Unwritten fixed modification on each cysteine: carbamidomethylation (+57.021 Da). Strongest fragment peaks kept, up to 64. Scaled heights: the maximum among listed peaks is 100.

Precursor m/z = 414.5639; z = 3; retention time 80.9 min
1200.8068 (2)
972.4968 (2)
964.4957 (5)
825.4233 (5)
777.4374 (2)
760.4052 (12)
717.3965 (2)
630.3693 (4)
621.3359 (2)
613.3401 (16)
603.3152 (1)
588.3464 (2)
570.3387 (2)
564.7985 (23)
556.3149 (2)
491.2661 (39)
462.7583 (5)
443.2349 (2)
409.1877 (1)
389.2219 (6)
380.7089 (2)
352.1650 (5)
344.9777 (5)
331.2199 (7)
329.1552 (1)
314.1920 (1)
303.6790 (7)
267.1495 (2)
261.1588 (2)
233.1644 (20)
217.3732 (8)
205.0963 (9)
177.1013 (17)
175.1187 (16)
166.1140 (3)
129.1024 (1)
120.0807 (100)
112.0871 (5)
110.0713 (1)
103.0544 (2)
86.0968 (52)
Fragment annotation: immonium F = 120.0807 | immonium L/I = 86.0968 | y8++ = 491.2661 | y9++ = 564.7985 | a2 = 233.1644 | int FG-CO = 177.1013 | y1 = 175.1187 | y5-NH3 = 613.3401 | y6-NH3 = 760.4052 | int FG = 205.0963 | y2 = 331.2199 | y6++ = 389.2219 | int FGF = 352.1650 | y7++ = 462.7583 | immonium R-NH3 = 112.0871 | y8-NH3 = 964.4957 | y5 = 630.3693 | y2++ = 166.1140 | y4-NH3 = 556.3149 | b2 = 261.1588 | y3-NH3 = 443.2349 | y6-NH3++ = 380.7089 | y6 = 777.4374 | int GFFG = 409.1877 | y2-NH3 = 314.1920
Leading candidate: LFGFFGLERR
How sure: very high
Mods: none
Formula: C60H88N16O13
Calculated monoisotopic mass: 1240.6717 Da
Precursor error: -1.5 ppm
Matched intensity: 89%
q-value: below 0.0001
Protein: Large ribosomal subunit assembly factor BipA (typA, A0AAX1JZJ9)
Location: 259-268
Species: Streptococcus mutans

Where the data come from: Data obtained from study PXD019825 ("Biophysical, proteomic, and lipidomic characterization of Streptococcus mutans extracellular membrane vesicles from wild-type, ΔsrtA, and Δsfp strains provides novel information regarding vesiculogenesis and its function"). Species: Streptococcus mutans serotype C. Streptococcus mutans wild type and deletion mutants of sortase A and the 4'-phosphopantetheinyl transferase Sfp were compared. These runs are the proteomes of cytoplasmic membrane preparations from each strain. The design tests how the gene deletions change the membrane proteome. Sample conditions: material: cytoplasmic membrane; medium: Terleckyj defined medium; genotype: wild type. Digestion enzyme: trypsin. Recorded on Q Exactive HF.